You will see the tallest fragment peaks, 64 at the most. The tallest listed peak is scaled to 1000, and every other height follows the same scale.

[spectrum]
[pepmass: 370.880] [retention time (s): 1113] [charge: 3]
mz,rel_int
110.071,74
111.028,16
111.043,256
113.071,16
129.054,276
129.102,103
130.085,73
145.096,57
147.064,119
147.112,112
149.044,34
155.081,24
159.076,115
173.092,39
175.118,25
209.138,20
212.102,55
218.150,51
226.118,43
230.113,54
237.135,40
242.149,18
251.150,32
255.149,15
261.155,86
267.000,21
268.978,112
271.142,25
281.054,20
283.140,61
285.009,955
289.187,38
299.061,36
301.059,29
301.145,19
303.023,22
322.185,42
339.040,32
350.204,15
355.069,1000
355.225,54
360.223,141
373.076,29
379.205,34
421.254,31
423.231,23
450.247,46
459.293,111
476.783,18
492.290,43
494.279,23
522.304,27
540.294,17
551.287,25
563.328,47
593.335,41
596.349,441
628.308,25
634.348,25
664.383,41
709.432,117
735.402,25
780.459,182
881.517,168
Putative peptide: TGATALHVAAAK (99%)
Modifications: none | Cleavages seen: 10 of 11 | From protein: Protein phosphatase 1 regulatory subunit 12B (Mbs, M9NEB2) | Position in protein: 208-219 | Species: Drosophila melanogaster | Stretches of unproven order: T1-G2
Fragment assignments:
110.071	immonium H
129.102	y1-H2O
130.085	y1-NH3
145.096	y3(2+)
147.112	y1
159.076	b2
212.102	b3-H2O
218.150	y2
230.113	b3
242.149	internal-VAA
289.187	y3
322.185	internal-ALH
355.225	y7(2+)
360.223	y4
379.205	internal-HVAA
421.254	internal-ALHV
423.231	internal-TALH
459.293	y5
476.783	y10(2+)
596.349	y6
709.432	y7
780.459	y8
881.517	y9

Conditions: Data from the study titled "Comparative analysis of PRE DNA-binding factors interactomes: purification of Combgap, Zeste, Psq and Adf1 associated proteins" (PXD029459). The analysed material came from Drosophila melanogaster. Affinity purification coupled to mass spectrometry was used to identify proteins associated with four Polycomb Response Element DNA-binding factors (Combgap, Psq, Zeste and Adf1) in Drosophila. Nuclear extracts from S2 cells were immunoprecipitated with polyclonal antibodies against each factor or with non-immune rabbit IgG as a control, each in triplicate. Enzyme: trypsin. Note that the instrument was Orbitrap Fusion Lumos.